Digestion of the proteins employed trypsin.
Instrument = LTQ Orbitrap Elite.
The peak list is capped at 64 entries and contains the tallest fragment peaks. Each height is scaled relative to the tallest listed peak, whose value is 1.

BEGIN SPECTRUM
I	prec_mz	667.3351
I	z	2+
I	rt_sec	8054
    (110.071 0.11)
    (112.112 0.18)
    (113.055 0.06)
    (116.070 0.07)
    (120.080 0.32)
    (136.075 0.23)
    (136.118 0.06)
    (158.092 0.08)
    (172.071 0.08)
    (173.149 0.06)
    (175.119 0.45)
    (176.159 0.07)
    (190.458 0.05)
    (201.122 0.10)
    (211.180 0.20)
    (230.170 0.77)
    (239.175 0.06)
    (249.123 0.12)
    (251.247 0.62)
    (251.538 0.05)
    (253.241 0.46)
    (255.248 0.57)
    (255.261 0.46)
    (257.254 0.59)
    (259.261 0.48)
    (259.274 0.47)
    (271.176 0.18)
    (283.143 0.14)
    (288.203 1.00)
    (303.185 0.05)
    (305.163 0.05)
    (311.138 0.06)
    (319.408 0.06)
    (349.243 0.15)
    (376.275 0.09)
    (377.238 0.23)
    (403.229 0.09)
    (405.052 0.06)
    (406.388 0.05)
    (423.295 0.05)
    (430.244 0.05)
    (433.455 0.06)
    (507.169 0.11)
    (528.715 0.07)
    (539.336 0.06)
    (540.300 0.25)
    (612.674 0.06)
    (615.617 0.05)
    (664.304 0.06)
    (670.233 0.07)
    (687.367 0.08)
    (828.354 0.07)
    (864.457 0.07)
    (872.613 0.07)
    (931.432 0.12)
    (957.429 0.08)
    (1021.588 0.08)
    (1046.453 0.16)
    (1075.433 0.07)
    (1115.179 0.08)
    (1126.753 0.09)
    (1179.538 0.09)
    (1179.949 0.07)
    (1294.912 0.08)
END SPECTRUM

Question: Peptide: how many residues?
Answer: Number of residues: 8.

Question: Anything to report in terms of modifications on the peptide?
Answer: Yes, this peptide carries a TMT 6/10/11-plex tag on the N-terminus.

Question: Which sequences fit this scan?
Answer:
1) (+229.16)-FYFEDDIR [0.99]

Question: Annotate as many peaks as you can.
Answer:
imm(F) 120.080
imm(Y) 136.075
y1-NH3 158.092
y1 175.119
tag ion 230.170
y2-NH3 271.176
y2 288.203
a1 349.243
b1 377.238
y3 403.229
internal-FEDD 507.169
b2 540.300
b3 687.367
b5 931.432
y7 957.429
b6 1046.453

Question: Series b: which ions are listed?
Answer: b1, b2, b3, b5 and b6.

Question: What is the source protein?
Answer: Importin-5 (MGAL_10B014888, A0A8B6EVK6), residues 87 to 94.

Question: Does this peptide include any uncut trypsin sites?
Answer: Zero missed sites.

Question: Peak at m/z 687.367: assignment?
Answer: The peak at m/z 687.367 belongs to b3, i.e. the first 3 residues (FYF), charge 1+.